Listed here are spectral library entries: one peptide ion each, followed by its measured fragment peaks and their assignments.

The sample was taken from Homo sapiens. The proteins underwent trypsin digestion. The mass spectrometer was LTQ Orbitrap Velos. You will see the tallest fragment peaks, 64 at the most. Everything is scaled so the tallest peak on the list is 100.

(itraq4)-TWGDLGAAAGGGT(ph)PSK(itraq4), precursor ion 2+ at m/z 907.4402
145.108	27	intact tag
153.103	2	?
159.092	5	W immonium
163.119	2	?
181.097	3	?
202.131	2	?
210.124	4	?
218.162	42	a(1)
228.147	5	?
228.183	6	?
238.119	3	?
246.157	38	b(1)
246.193	3	?
255.110	2	?
291.216	55	y(1)
326.147	2	?
331.199	3	?
342.107	3	?
352.162	2	?
359.136	4	internal WGD
360.238	7	y(2)-H2O
370.221	3	?
378.248	33	y(2)
388.235	11	?
404.242	3	a(2)
411.923	9	?
412.257	6	?
432.237	5	b(2)
439.280	3	?
444.209	2	?
444.258	4	?
444.582	94	?
457.290	8	y(3)-H2O
471.251	4	b(3)-H2O
473.298	3	?
475.301	100	y(3)
489.259	10	b(3)
506.286	4	?
532.300	3	?
540.329	3	?
558.338	13	y(4)-H3PO4
560.258	2	?
584.273	2	?
586.276	6	b(4)-H2O
602.283	3	?
604.286	94	b(4)
615.360	17	y(5)-H3PO4
672.382	6	y(6)-H3PO4
689.378	3	a(5)
711.397	2	?
717.372	10	b(5)
729.403	21	y(7)-H3PO4
747.414	2	?
756.382	3	b(6)-H2O
774.392	23	b(6)
800.441	14	y(8)-H3PO4
817.435	3	a(7)
818.445	3	?
827.415	2	b(7)-H2O
845.429	13	b(7)
871.476	7	y(9)-H3PO4
916.467	4	b(8)
942.510	3	y(10)-H3PO4
999.533	4	y(11)-H3PO4
Confidence: confident

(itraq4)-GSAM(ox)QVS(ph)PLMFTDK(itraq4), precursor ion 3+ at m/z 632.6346
104.053	4	M immonium
120.081	12	F immonium
145.109	9	intact tag
167.081	4	?
169.097	3	?
183.149	14	internal PL-CO
195.076	3	?
211.144	8	internal PL
221.128	3	?
228.182	4	?
230.636	3	?
238.155	8	?
251.121	8	?
252.171	7	?
254.122	10	?
262.635	7	?
263.139	12	?
266.150	3	?
280.166	10	?
286.152	5	?
291.215	90	y(1)
318.151	6	?
342.187	3	b(3)-H2O
349.187	3	?
360.201	17	b(3)
361.685	3	?
378.142	5	internal S(ph)PL
388.265	3	?
393.682	7	?
396.213	7	?
402.196	24	?
404.726	28	?
406.242	28	y(2)
418.723	17	?
428.212	14	?
429.089	10	?
436.725	97	?
442.209	7	?
443.239	7	b(4)-CH4SO
450.221	3	?
450.722	100	?
460.265	4	?
475.266	3	?
487.738	3	?
489.278	4	y(3)-H2O
493.267	18	?
507.291	51	y(3)
507.765	9	?
524.263	7	?
571.297	10	b(5)-CH4SO
607.298	5	a(5)
635.294	38	b(5)
636.280	6	?
636.363	7	?
654.359	75	y(4)
670.364	3	b(6)-CH4SO
706.369	3	a(6)
734.363	15	b(6)
739.386	8	?
767.386	5	y(5)-H2O
785.399	49	y(5)
803.384	32	b(7)-H3PO4
898.482	8	y(6)
1013.519	3	b(9)-H3PO4
Confidence: confident

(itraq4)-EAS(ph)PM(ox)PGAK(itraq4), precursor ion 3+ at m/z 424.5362
104.111	10	?
112.087	5	?
129.055	2	?
145.108	8	intact tag
155.082	6	internal PG
157.108	3	?
158.092	3	?
163.119	4	?
167.082	2	?
174.136	3	?
175.083	3	?
175.119	22	?
181.098	4	?
194.638	3	?
202.130	4	?
207.609	2	?
239.630	3	?
242.138	48	?
254.099	3	?
255.146	3	?
256.135	4	?
258.667	8	y(4) 2+
272.172	10	?
362.254	3	y(2)
370.545	7	?
375.723	15	?
376.548	3	?
376.732	2	?
384.729	5	?
391.545	3	?
397.210	2	?
406.217	9	?
407.225	3	?
409.195	3	?
412.206	3	?
414.211	69	b(3)-H3PO4
419.275	32	y(3)
429.088	4	?
440.261	3	?
444.189	4	?
444.234	6	?
444.540	3	?
456.257	3	?
472.289	5	?
479.274	29	?
483.263	5	?
498.319	2	y(4)-H2O
505.291	3	?
509.262	3	?
511.264	54	b(4)-H3PO4
514.323	4	?
515.333	2	?
516.326	100	y(4)
519.201	3	?
523.299	7	?
525.317	3	?
549.316	4	?
569.341	11	?
594.299	5	?
602.305	6	?
606.335	15	?
635.333	3	?
646.332	4	y(5)-NH3
658.296	3	b(5)-H3PO4
Confidence: confident

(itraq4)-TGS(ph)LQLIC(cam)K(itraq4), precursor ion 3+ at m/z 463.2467
101.071	2	Q immonium
129.066	4	?
145.108	5	intact tag
149.045	5	?
175.119	7	?
197.129	3	?
199.181	7	?
215.151	2	?
226.127	5	y(2) 2+
228.183	3	?
229.148	29	?
243.146	3	?
246.156	3	b(1)
251.659	7	?
265.165	27	?
282.669	4	y(3) 2+
288.203	3	?
291.215	32	y(1)
307.175	6	?
320.208	2	?
341.018	10	?
342.018	11	?
356.218	8	?
359.029	27	?
360.029	35	?
372.200	16	b(3)-H3PO4
380.242	3	?
388.268	3	?
389.251	3	?
390.746	6	?
422.919	4	?
428.590	6	?
428.925	17	?
430.090	11	?
433.235	4	y(2)-H2O
434.220	7	y(2)-NH3
444.251	27	?
444.323	49	?
449.244	4	?
451.246	100	y(2)
457.290	7	?
458.201	3	?
461.327	3	?
476.283	7	?
485.285	39	b(4)-H3PO4
502.311	16	?
529.324	4	?
564.330	31	y(3)
573.336	9	?
585.349	6	?
600.288	10	?
611.340	3	?
613.343	53	b(5)-H3PO4
666.357	3	?
677.415	12	y(4)
681.407	4	?
683.325	3	a(5)
698.433	5	?
709.398	4	?
711.320	22	b(5)
726.428	14	b(6)-H3PO4
755.441	3	?
756.443	3	?
824.405	4	b(6)
Confidence: fairly confident